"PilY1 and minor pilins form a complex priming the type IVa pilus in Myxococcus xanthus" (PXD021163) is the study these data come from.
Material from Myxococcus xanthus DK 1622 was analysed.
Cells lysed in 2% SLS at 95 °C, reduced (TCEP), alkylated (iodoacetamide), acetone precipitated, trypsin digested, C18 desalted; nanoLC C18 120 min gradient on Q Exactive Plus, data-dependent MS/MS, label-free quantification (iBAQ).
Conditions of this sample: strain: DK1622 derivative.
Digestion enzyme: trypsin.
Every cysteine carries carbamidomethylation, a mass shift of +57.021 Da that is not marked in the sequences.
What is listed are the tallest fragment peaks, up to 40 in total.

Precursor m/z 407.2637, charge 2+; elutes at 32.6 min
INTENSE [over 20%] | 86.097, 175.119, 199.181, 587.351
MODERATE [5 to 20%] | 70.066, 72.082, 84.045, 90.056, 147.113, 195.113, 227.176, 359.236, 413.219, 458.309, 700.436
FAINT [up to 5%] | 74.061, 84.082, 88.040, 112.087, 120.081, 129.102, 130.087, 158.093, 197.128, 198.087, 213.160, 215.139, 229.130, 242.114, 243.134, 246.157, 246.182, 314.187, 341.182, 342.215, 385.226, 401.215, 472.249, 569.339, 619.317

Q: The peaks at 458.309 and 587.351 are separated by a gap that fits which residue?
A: The match is glutamate (E): gap 129.042, residue mass 129.043.

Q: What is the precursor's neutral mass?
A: In daltons, 812.513, from (m/z − 1.00728) × 2.

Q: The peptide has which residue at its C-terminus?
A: R = arginine.

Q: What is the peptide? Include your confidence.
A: LLEVLAR
Assignment confidence: secure, 99%

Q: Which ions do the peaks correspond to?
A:
ion	m/z
imm L/I	86.097
a2	199.181
y5	587.351
y1	175.119
y4	458.309
b2	227.176
y6	700.436
imm E-H2O	84.045
imm V	72.082
y1-NH3	158.093
y2	246.157
internal LE	243.134
internal LE-CO	215.139
imm R-NH3	112.087
y5-H2O	569.339
y2-NH3	229.130
y3-NH3	342.215
internal VL	213.160

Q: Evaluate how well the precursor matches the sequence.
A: Against the calculated m/z of 407.2633, the error is +1.1 ppm.

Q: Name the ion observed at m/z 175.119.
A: m/z 175.119 is assigned as y1, that is, the last residue (R), charge 1+.

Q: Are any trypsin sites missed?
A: Missed cleavages: none.